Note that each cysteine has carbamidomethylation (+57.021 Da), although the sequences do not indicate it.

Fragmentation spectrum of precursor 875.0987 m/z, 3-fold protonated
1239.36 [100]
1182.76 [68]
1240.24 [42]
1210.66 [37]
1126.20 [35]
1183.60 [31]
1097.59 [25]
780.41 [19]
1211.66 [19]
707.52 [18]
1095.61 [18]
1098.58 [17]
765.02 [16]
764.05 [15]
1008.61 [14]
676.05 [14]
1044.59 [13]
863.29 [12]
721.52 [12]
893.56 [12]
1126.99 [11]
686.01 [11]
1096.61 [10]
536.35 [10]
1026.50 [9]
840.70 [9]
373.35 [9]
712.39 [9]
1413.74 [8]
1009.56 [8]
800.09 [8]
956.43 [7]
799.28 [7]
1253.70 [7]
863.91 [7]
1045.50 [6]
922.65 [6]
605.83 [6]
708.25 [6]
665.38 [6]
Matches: {"LLDEAGLQDAAICASSDLDEYLIK": 0.99}
Mods: only the fixed ones | Elemental formula: C113H183N27O42S | Calculated monoisotopic mass: 2622.2735 Da | Mass error: +0.3 ppm | Explained intensity: 77% | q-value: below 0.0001 | Precursor neutral mass: 2622.274 Da | Stretches of unproven order: L1-L7, Q8-A10
Matched peaks: y3 373.35, y4 536.35, b12++ 605.83, y5 665.38, b13++ 686.01, y12++ 707.52, b7 712.39, b14++ 721.52, y13++ 764.05, b15++ 765.02, y6 780.41, y7 893.56, b18++ 922.65, y17++ 956.43, y8 1008.61, b10 1026.50, b20++ 1044.59, y9 1095.61, y9 M+1 1096.61, b11 1097.59, b11 M+1 1098.58, b21++ 1126.20, b22++ or y10 1182.76, b12 1210.66, b12 M+1 1211.66, b23++ 1239.36, y11 1253.70, y12 1413.74

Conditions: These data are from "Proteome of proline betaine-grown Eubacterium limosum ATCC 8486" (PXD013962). This sample is of Eubacterium limosum origin. Conditions of this sample: strain: ATCC 8486; material: cells; medium: defined medium with 50 mM proline betaine; treatment: growth substrate proline betaine. Peptides were produced with trypsin as the protease. Measurements were performed with Orbitrap Fusion as the instrument. Fragments were measured at unit resolution, so match them within 0.5 m/z.